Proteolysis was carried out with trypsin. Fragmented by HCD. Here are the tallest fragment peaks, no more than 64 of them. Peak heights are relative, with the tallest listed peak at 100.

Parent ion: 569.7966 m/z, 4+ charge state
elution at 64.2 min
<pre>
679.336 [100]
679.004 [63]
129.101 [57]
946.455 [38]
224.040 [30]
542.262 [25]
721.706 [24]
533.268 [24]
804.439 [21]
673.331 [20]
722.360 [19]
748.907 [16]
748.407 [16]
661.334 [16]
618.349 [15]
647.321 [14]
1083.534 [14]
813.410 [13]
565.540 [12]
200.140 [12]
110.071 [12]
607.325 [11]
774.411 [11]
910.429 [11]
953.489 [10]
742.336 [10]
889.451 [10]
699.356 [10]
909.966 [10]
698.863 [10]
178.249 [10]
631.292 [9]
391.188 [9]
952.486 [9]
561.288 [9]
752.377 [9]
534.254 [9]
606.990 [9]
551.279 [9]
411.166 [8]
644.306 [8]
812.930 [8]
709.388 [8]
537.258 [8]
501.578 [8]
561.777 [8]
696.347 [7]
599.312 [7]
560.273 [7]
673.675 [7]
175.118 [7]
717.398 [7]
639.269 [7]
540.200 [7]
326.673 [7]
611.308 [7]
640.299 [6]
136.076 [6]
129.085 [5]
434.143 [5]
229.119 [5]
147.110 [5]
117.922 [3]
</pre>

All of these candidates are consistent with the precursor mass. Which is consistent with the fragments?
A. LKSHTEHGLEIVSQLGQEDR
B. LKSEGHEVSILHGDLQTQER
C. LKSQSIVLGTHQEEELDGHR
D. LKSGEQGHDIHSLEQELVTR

B, i.e. LKSEGHEVSILHGDLQTQER.

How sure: 0.99
Identified fragments:
110.071 → imm(H)
175.118 → y1
326.673 → b6^2
411.166 → internal-SEGH
533.268 → y4
542.262 → y9^2
565.540 → precursor-NH3^4
606.990 → y16^3
607.325 → y16^3 M+1
644.306 → y5-NH3
661.334 → y5
679.004 → y18^3
679.336 → y18^3 M+1
698.863 → y12^2
721.706 → y19^3
748.407 → y13^2
748.907 → y13^2 M+1
774.411 → y6
812.930 → y14^2
889.451 → y7
909.966 → y16^2
946.455 → y8
1083.534 → y9